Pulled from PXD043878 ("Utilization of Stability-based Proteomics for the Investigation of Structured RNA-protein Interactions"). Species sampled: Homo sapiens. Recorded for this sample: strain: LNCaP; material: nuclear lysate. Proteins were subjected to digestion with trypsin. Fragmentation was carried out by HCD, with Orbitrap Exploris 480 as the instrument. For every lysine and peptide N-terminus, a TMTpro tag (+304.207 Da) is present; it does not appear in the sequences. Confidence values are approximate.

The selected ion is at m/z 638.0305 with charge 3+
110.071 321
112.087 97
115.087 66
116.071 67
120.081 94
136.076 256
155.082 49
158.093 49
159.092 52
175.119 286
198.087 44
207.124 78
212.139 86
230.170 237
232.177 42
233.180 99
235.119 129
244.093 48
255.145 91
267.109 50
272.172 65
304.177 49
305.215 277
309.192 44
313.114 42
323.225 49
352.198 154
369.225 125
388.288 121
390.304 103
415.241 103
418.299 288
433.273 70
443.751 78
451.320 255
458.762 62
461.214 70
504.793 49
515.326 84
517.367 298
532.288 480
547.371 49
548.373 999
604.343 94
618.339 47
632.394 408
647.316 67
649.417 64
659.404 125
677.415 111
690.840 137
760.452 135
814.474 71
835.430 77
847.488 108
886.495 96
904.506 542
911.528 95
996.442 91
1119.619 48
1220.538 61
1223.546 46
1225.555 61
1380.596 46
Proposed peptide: LVDQSGPPHEPK [99%]
Formula: C73[13C]14H140N18[15N]4O25
Calculated mass: 1911.0711 Da
Mass error: -0.8 ppm
Share of listed intensity explained: 55%
Cleavages seen: 11 of 11
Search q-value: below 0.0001
Neutral mass: 1911.070 Da
Explained peaks:
ion	m/z
y1	451.32
y2	548.37
y3	677.42
y4	814.47
y5	911.53
y6++	504.79
b1	418.30
b2	517.37
b3	632.39
b4	760.45
b5	847.49
b6	904.51
b9++	618.34
y3-H2O	659.40
b6-H2O	886.50
a1	390.30
int GP	155.08
int PH-CO	207.12
int PH	235.12
int DQ	244.09
int HE	267.11
int PPHE	461.21
imm(H)	110.07
cleaved tag	305.22